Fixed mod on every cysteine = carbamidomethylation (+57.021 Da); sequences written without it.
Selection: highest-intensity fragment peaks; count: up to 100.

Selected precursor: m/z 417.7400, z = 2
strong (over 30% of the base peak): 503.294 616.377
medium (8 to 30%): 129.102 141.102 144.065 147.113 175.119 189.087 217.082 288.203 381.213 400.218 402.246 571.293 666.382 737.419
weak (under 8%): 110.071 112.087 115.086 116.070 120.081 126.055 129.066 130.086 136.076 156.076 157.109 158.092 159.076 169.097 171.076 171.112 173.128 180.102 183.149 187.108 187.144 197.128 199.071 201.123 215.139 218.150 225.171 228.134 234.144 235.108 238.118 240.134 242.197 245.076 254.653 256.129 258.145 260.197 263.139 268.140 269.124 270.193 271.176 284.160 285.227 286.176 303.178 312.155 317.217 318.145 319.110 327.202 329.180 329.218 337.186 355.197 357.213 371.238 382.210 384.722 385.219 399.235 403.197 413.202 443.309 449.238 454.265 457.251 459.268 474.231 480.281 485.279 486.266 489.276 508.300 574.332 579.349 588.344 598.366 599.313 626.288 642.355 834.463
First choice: PASVVYAK - 0.99
Modifications: none
Formula: C39H63N9O11
Mass error: +0.9 ppm
Matched intensity: 22%
Order not fixed by the main ion series: none
Peak identities: 129.102 [y1-H2O], 130.086 [y1-NH3], 136.076 [Imm-Y], 141.102 [a2], 147.113 [y1], 169.097 [b2], 201.123 [y2-NH3], 218.150 [y2], 228.134 [a3], 238.118 [b3-H2O], 256.129 [b3], 327.202 [a4], 337.186 [b4-H2O], 355.197 [b4], 381.213 [y3], 454.265 [b5], 480.281 [y4], 579.349 [y5], 599.313 [b6-H2O], 666.382 [y6], 737.419 [y7]

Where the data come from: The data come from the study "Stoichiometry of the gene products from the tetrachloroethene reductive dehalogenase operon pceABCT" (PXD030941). Protease for the digest: trypsin. The mass spectrometer used for acquisition was Orbitrap Exploris 480.